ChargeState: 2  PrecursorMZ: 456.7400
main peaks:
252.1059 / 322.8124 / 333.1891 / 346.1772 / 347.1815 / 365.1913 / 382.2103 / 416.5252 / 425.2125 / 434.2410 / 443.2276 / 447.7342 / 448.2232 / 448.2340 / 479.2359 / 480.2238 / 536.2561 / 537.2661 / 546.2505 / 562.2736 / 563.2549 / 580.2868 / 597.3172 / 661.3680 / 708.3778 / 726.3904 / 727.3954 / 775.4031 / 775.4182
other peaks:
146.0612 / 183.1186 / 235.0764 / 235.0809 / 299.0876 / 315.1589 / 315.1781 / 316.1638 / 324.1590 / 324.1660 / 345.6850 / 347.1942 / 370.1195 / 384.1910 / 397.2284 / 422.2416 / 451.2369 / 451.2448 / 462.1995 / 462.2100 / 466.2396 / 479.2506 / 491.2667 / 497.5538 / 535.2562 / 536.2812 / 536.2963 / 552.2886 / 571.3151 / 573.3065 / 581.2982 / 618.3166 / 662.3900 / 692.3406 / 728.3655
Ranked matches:
1. HNLNTKW | 0.90
Modifications: none; Calculated monoisotopic mass: 911.4613 Da; Share of listed intensity explained: 61%; Bond coverage: 6 of 6; Neutral mass: 911.465 Da; Order not shown by the fragments: none
Annotation:
| m/z | ion |
|---|---|
| 580.2868 | b5 |
| 479.2359 | b4 |
| 562.2736 | b5-H2O |
| 252.1059 | b2 |
| 365.1913 | b3 |
| 708.3778 | b6 |
| 661.3680 | y5 |
| 347.1815 | b3-H2O |
| 443.2276 | internal-NLNT |
| 333.1891 | y2 |
| 563.2549 | b5-NH3 |
| 434.2410 | y3 |
| 448.2232 | p-NH3++ |
| 775.4031 | y6 |
| 346.1772 | b6-NH3++ |
| 447.7342 | p-H2O++ |
| 235.0809 | b2-NH3 |
| 316.1638 | y2-NH3 |
| 552.2886 | a5 |
| 345.6850 | b6-H2O++ |
| 462.2100 | b4-NH3 |
| 451.2369 | a4 |

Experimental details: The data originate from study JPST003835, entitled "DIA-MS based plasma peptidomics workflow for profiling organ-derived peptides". Sample from Mus musculus. Experimental condition: material: pancreas; extract: endogenous peptide extract. The experiment did not involve protease digestion of the sample. Instrument = timsTOF HT.